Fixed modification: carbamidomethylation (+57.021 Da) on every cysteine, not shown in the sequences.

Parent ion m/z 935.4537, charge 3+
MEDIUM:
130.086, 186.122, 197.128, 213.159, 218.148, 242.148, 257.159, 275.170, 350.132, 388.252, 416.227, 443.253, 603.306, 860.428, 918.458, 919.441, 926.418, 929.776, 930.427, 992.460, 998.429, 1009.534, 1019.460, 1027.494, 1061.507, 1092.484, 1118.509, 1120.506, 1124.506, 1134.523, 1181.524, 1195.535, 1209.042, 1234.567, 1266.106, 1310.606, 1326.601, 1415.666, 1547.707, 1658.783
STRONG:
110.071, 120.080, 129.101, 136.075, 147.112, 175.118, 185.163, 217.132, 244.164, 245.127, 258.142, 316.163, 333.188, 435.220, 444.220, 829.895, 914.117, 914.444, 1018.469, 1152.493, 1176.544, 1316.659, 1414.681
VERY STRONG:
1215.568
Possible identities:
- IVRPETSYDDLEEM(+15.99)THNAEGILQK [high, 90%]
Formula: C119H190N32O44S; Bond coverage: 9 of 23; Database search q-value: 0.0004
Assigned peaks:
- immonium H, 110.07
- y1-18, 129.10
- y1-17, 130.09
- immonium Y, 136.08
- y1, 147.11
- a2, 185.16
- b2, 213.16
- y2-18, 257.16
- y2-17, 258.14
- y2, 275.17
- y3, 388.25
- parent-64(3+), 914.12
- parent-64(3+)+i, 914.44
- parent-17(3+), 929.78
- y9, 1009.53
- b9, 1061.51
- b20(2+), 1152.49
- b10, 1176.54
- b21(2+), 1209.04
- b13, 1547.71

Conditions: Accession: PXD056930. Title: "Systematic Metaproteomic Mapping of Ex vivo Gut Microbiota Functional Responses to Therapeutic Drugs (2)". Sample conditions: organism: human gut metagenome; material: feces (ex vivo cultured gut microbiota). enzyme=trypsin. Acquired on Orbitrap Exploris 480 with HCD.